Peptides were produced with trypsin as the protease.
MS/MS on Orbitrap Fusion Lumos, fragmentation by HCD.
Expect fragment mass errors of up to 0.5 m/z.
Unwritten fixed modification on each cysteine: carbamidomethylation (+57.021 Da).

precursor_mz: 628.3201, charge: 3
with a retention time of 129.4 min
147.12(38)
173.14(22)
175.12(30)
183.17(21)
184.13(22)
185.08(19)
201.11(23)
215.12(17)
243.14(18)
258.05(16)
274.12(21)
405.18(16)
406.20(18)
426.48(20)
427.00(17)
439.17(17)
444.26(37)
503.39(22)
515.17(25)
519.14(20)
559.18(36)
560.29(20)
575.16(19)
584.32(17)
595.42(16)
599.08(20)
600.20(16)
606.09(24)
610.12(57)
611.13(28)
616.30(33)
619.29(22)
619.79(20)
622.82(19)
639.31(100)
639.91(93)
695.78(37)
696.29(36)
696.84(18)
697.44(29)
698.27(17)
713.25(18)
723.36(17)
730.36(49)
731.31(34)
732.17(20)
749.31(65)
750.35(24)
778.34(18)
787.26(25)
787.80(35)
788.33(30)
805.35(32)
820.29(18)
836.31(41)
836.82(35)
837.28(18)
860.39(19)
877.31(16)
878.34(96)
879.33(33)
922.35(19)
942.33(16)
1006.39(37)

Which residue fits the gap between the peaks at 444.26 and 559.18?
Taking the difference yields 114.92, in agreement with aspartate (D), residue mass 115.03.

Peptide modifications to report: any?
Yes. The peptide carries the following: oxidation to kynurenine on W11.

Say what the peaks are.
175.12: y1; 184.13: a2; 274.12: y2; 406.20: b4; 439.17: b8 2+; 444.26: y4; 503.39: b9 2+; 559.18: y5; 616.30: b6; 730.36: b7; 749.31: y6; 750.35: y6 M+1; 787.80: y13 2+; 805.35: b14 2+; 836.31: y14 2+; 860.39: y7-H2O or b8-NH3; 877.31: b8; 878.34: y7; 879.33: y7 M+1; 1006.39: y8

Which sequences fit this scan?
NPPPPINFQEW[+3.9949]DGLVR (90%)

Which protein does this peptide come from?
Dimethyladenosine transferase (Dimt1, Q9D0D4), residues 213 to 228.

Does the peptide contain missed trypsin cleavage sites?
No missed cleavages.

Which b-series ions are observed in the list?
b4, b6, b7, b8, b9 and b14.

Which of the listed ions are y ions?
y1, y2, y4, y5, y6, y7, y8, y13 and y14.